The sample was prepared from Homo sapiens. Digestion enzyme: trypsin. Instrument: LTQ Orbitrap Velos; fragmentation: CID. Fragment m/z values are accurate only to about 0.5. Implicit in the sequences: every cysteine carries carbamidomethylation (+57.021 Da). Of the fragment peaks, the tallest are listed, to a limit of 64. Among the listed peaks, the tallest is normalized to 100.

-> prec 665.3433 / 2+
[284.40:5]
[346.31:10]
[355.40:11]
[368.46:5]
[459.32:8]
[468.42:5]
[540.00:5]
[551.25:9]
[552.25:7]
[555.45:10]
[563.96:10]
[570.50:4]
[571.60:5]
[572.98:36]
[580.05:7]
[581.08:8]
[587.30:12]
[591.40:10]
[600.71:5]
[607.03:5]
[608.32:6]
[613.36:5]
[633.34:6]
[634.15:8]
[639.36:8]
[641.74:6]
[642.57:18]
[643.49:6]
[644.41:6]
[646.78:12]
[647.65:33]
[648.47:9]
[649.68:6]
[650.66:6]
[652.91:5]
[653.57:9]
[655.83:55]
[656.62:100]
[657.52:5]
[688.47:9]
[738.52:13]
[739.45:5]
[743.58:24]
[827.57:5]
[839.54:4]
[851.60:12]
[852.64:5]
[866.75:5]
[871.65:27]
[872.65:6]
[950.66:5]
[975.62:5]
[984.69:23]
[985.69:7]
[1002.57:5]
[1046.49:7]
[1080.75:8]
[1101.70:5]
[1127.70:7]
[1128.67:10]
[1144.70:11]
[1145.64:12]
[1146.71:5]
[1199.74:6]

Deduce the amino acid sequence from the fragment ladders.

The precursor ion at m/z 665.3433 carries charge 2+, so its neutral mass is 1328.672 Da.

Reading from the C-terminal end, the y series starts at water plus a proton (19.018):
y2 284.40: +265.38 = tentatively H + K/Q, order unknown
y3 355.40: +71.00 = A
y4 468.42: +113.02 = L/I
y5 555.45: +87.03 = S
y6 642.57: +87.12 = S
y7 743.58: +101.01 = T
y8 871.65: +128.07 = K/Q
y9 984.69: +113.04 = L/I
y10 1144.70: +160.01 = C(+57.02)
Intact peptide (MH+) less the final y ion: 184.98 = tentatively A + N, or G + K/Q, order unknown

For the b series, read from the N-terminus and start from a proton (1.007):
b(n) 346.31: +345.30 = a stretch that the mass alone does not identify
b(n) 459.32: +113.01 = L/I
b(n) 587.30: +127.98 = K/Q
b(n) 688.47: +101.17 = T
b(n) 975.62: +287.15 = tentatively M + R, or T + W, order unknown
b(n) 1046.49: +70.87 = A
b(n) 1145.64: +99.15 = V
Subtracting water and the last b ion from MH+: 166.03 = a stretch that the mass alone does not identify

Combined: <gap 184.98>CL(K/Q)TSSLAV<gap 166.03>. These steps give only the mass of each gap. Each L may be isoleucine.

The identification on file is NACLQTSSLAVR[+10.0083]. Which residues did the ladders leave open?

The gap of 184.98 is NA, calculated 185.080.
The gap of 166.03 is R[+10.0083], calculated 166.109.
Its calculated mass is 1328.675 Da, and the precursor gives 1328.672.

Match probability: 99%
Annotated peaks: p-18^2 at 656.62 | y10^2 at 572.98 | y8 at 871.65 | y7 at 743.58 | y9 at 984.69 | y6 at 642.57 | b11 at 1145.64 | b5 at 587.30 | y10 at 1144.70 | y3 at 355.40 | y5 at 555.45 | b3 at 346.31 | y10-18^2 at 563.96 | b11-17 at 1128.67 | b6 at 688.47 | b4 at 459.32 | y9 13C at 985.69 | b10 at 1046.49 | y8 13C at 872.65 | y6 13C at 643.49 | y4 at 468.42 | y2 at 284.40 | b9 at 975.62 | b11 13C at 1146.71 | b5-17 at 570.50